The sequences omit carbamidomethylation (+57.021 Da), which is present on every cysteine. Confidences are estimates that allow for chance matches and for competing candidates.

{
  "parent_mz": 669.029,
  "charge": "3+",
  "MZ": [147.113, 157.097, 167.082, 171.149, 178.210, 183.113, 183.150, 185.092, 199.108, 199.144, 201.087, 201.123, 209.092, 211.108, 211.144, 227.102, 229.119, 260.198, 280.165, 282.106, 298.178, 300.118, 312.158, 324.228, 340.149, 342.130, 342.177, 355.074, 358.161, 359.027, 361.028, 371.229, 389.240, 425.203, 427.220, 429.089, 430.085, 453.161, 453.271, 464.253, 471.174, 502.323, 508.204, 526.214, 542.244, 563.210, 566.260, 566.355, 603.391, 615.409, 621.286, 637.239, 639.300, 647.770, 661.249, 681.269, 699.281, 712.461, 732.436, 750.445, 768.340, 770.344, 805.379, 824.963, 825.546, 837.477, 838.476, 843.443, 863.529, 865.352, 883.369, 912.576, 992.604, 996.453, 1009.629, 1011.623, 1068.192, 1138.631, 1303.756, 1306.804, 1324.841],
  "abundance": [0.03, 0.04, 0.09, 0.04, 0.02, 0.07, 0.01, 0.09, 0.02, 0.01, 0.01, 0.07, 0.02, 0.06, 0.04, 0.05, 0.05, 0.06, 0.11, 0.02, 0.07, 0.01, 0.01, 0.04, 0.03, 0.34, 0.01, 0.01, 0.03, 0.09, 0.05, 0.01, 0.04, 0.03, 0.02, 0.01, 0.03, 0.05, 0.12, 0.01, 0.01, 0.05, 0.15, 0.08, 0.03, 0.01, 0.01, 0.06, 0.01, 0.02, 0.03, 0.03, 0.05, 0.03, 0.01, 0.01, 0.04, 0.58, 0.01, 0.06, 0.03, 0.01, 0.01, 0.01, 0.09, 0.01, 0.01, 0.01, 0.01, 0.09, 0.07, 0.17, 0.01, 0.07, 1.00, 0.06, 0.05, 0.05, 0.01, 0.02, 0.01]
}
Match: EVEPEDPSLPSLPLLEIK [secure]
PTMs: none; Explained intensity: 77%; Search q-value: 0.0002; Source protein: Nesprin-1-like isoform X1 (LOC113497210, A0A7E5VVT2); Position in protein: 13744-13761; Observed mass: 2004.065 Da
Marked peaks: 147.113 y1; 157.097 PS-CO internal; 167.082 PS-H2O internal; 183.150 LP-CO internal; 185.092 PS internal; 199.108 EP-CO internal; 201.123 a2; 209.092 EP-H2O internal; 211.108 b2-H2O; 211.144 LP internal; 227.102 EP internal; 229.119 b2; 260.198 y2; 280.165 PSL-H2O internal; 282.106 DPS-H2O internal; 298.178 PSL internal; 300.118 DPS internal; 324.228 LPL internal; 340.149 b3-H2O; 342.130 PED internal; 358.161 b3; 371.229 y3-H2O; 389.240 y3; 453.271 PLLE internal; 471.174 EPED internal; 502.323 y4; 526.214 PEDPS internal; 566.355 PLLEI internal; 615.409 y5; 639.300 PEDPSL internal; 681.269 b6-H2O; 699.281 b6; 712.461 y6; 825.546 y7; 865.352 b8-H2O; 883.369 b8; 912.576 y8; 992.604 y9-NH3; 996.453 b9; 1009.629 y9; 1306.804 y12

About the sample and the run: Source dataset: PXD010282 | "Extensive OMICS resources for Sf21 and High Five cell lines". Species in the dataset: Spodoptera frugiperda and Trichoplusia ni. Conditions of this sample: strain: High Five; material: cells; extract: tryptic peptides, high pH reversed-phase prefractionated; method: MaxQuant Andromeda peak list, HCD FTMS. Cleaved with trypsin. Multiply charged fragments may be listed at their singly charged m/z, since the data were charge-deconvoluted.